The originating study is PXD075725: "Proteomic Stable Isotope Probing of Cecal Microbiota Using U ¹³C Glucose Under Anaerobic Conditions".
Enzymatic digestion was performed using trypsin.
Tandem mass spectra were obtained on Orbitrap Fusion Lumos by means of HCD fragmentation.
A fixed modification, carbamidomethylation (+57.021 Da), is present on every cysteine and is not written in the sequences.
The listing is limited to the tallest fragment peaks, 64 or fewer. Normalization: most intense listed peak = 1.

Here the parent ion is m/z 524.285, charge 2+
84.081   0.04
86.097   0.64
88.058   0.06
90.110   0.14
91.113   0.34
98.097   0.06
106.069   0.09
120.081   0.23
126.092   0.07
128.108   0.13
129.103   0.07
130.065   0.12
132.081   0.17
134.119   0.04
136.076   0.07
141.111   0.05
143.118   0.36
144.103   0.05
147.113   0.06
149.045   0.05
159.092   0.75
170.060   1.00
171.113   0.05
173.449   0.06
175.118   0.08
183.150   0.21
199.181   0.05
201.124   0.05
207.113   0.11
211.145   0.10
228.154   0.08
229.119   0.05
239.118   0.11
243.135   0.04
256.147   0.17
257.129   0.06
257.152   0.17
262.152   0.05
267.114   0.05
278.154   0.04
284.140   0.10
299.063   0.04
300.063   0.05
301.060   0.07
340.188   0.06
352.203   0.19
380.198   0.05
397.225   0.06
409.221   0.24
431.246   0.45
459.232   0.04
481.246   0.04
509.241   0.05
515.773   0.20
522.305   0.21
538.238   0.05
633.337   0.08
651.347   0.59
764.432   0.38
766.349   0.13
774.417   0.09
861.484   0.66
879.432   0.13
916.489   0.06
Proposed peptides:
* WPIEIFSR - likely, 70%
* WPIELFSR - unlikely, 25%
Neutral mass: 1046.555 Da
Marked peaks under the best match:
mz,ion
159.09,immonium W
861.48,y7
86.10,immonium L/I
651.35,y5
431.25,y7++
764.43,y6
409.22,y3
120.08,immonium F
522.31,y4
183.15,int PI-CO
515.77,precursor-NH3++
256.15,a2
284.14,b2
211.15,int PI
175.12,y1
633.34,y5-H2O
397.23,b3
340.19,int PIE
262.15,y2
243.14,int IE